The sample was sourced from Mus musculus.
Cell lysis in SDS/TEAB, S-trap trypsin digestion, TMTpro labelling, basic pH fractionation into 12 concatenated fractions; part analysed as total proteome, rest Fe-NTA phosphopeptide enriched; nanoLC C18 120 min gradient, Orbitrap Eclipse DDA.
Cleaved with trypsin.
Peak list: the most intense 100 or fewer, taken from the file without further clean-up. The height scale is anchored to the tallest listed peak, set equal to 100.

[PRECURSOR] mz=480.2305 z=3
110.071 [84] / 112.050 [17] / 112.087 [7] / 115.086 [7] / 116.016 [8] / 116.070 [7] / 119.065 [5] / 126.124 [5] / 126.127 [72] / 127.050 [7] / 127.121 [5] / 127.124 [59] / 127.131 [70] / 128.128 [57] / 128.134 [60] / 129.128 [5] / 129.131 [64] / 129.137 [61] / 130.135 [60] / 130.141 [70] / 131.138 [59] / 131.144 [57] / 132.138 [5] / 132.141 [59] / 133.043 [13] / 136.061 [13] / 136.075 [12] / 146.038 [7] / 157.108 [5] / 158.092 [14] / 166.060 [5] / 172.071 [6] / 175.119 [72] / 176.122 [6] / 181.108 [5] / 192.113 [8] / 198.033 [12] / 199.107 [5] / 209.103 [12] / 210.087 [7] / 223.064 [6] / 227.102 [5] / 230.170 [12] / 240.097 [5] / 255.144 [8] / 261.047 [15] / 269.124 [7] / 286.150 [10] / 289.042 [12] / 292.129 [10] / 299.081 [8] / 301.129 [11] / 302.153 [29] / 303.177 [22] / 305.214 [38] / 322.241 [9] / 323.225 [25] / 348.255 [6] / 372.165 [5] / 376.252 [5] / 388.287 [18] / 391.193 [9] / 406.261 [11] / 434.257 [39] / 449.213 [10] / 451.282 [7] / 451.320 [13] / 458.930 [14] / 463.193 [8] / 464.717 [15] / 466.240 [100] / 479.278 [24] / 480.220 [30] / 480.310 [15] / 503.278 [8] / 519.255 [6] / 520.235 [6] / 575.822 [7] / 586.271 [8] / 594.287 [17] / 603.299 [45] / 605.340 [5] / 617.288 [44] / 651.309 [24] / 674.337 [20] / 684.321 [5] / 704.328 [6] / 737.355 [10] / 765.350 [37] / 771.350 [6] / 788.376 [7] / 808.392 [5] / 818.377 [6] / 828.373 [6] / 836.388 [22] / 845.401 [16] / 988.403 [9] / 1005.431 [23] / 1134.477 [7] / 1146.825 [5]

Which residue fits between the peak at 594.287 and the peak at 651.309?
It works out to 57.022, which fits glycine (G) (residue mass 57.021).

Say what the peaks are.
466.240 y3, 110.071 immonium H, 126.127 reporter, 175.119 y1, 130.141 reporter, 127.131 reporter, 129.131 reporter, 129.137 reporter, 130.135 reporter, 128.134 reporter, 127.124 reporter, 131.138 reporter, 132.141 reporter, 131.144 reporter, 128.128 reporter, 603.299 y4, 434.257 b1, 305.214 cleaved tag, 765.350 b4, 302.153 y4^2, 651.309 b3, 1005.431 y8, 836.388 b5, 303.177 y2, 674.337 y5, 594.287 b2, 845.401 y7, 158.092 y1-17, 133.043 immonium C(cam), 209.103 int. AH, 136.075 immonium Y, 301.129 int. HY, 406.261 a1, 292.129 int. YQ, 449.213 y3-17, 286.150 y2-17, 737.355 a4, 988.403 y8-17, 586.271 y4-17, 788.376 y6, 112.087 immonium R-17, 771.350 y6-17, 828.373 y7-17, 818.377 b5-18, 172.071 int. GN, 176.122 y1 M+1, 157.108 y1-18, 126.124 reporter, 372.165 int. AHY, 181.108 int. AH-28, 808.392 a5, 129.128 reporter, 132.138 reporter, 127.121 reporter

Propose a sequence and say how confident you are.
(+304.21)-EC(+57.02)GNAHYQR
Confidence in the match: high

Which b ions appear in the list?
b1, b2, b3, b4 and b5.

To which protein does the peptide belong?
Peptidyl-prolyl cis-trans isomerase FKBP8 (Fkbp8, O35465), residues 216 to 224.